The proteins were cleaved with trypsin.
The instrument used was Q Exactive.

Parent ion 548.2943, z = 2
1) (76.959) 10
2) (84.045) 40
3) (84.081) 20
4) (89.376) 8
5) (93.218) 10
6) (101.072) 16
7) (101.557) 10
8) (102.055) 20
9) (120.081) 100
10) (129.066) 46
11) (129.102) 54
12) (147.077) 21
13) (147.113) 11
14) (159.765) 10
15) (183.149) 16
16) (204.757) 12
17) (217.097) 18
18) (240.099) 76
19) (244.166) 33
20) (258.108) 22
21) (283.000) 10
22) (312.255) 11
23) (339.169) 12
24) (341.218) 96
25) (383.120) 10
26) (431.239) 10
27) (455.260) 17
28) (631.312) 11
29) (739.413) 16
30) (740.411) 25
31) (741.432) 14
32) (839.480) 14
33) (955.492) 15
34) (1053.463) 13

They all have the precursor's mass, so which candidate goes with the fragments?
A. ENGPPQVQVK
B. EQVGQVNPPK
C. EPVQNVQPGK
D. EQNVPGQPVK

Option B: EQVGQVNPPK.

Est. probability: 0.99
Assignments:
- imm E-H2O, 84.045
- imm K-NH3, 84.081
- imm Q, 101.072
- a1, 102.055
- y1-H2O, 129.102
- y1, 147.113
- b2-H2O, 240.099
- y2, 244.166
- b2, 258.108
- b3-H2O, 339.169
- y3, 341.218
- y4, 455.260
- y7, 739.413